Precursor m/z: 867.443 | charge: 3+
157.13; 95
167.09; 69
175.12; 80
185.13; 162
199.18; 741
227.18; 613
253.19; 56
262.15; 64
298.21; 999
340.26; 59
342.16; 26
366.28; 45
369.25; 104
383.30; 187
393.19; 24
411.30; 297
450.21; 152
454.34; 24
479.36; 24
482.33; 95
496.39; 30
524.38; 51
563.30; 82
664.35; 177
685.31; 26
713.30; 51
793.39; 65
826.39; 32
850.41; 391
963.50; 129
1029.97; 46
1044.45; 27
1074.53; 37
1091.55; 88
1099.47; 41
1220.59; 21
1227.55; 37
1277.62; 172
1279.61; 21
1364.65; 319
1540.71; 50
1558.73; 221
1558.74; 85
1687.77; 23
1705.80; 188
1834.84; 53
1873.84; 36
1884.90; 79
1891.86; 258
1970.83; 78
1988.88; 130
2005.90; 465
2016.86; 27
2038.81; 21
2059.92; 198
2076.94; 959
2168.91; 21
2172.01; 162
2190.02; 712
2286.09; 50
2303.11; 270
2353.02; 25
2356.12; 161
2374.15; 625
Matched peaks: [(298.21, "b3"), (2076.94, "y19"), (199.18, "a2"), (2190.02, "y20"), (2374.15, "y22"), (227.18, "b2"), (2005.90, "y18"), (850.41, "y8"), (1364.65, "y13"), (411.30, "b4"), (2303.11, "y21"), (1891.86, "y17"), (1558.73, "y14"), (2059.92, "y19-17"), (1705.80, "y15"), (383.30, "a4"), (664.35, "y6"), (1277.62, "y12"), (185.13, "IA internal"), (2172.01, "y20-18"), (2356.12, "y22-18"), (450.21, "y4"), (1988.88, "y18-17"), (963.50, "y9"), (369.25, "ALLA internal"), (157.13, "IA-28 internal"), (1091.55, "y10"), (563.30, "y5"), (175.12, "y1"), (793.39, "y7"), (262.15, "y2"), (1834.84, "y16"), (524.38, "b5"), (1540.71, "y14-18"), (2286.09, "y21-17"), (1029.97, "y19-18^2"), (1074.53, "y10-17"), (1873.84, "y17-18"), (496.39, "a5"), (342.16, "FH[Carbamidomethyl] internal"), (393.19, "y3"), (1220.59, "y11")]
Ranked matches:
  LIALLANGEFH[Carbamidomethyl]SGEQLGETLGMSR, 0.90
PTMs: carbamidomethylation on H11
Explained intensity: 91%
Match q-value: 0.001
Measured neutral mass: 2599.307 Da
Order taken from the database: none

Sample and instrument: The analysed material came from Trypanosoma brucei. Recorded for this sample: material: cells; time: bloodstream form. Proteolysis was carried out with trypsin. Run on Q Exactive. Fragments with a clear isotope pattern were recalculated as singly charged ions.